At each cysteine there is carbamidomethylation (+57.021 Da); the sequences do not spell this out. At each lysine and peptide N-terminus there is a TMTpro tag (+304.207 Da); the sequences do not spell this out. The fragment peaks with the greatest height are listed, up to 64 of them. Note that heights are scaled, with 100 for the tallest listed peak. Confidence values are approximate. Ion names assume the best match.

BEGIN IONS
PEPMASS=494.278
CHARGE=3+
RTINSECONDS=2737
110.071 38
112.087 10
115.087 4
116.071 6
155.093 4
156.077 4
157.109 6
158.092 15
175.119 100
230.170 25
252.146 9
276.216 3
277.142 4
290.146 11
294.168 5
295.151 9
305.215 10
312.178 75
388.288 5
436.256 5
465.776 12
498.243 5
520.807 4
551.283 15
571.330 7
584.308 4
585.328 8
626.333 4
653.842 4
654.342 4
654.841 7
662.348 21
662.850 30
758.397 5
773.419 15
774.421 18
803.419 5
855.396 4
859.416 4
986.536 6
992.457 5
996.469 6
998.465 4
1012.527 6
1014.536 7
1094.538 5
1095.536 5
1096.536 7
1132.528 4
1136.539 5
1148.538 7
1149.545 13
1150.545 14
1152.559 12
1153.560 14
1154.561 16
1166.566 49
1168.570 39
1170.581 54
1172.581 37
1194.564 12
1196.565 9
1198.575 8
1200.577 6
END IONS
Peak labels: 175.119 y1, 312.178 y2, 498.243 y4, 465.776 y5²⁺, 436.256 b1, 551.283 b2, 520.807 b4²⁺, 585.328 b5²⁺, 157.109 y1-H2O, 158.092 y1-NH3, 294.168 y2-H2O, 295.151 y2-NH3, 110.071 H immonium, 112.087 R-NH3 immonium, 305.215 intact tag
Candidate sequences:
1. MDKGEHR | 99%
Modifications: only the fixed ones; Chemical formula: C50[13C]14H107N15[15N]4O18S; Explained intensity: 36%; Backbone bonds with an ion: 6 of 6; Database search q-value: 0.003; Source protein: RNA-binding protein EWS (EWSR1, Q01844); Location: 642-648; Observed mass: 1479.812 Da; Stretches of unproven order: none

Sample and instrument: The sample was prepared from Homo sapiens. enzyme=trypsin. Note that the data were acquired on Orbitrap Exploris 480 with HCD fragmentation.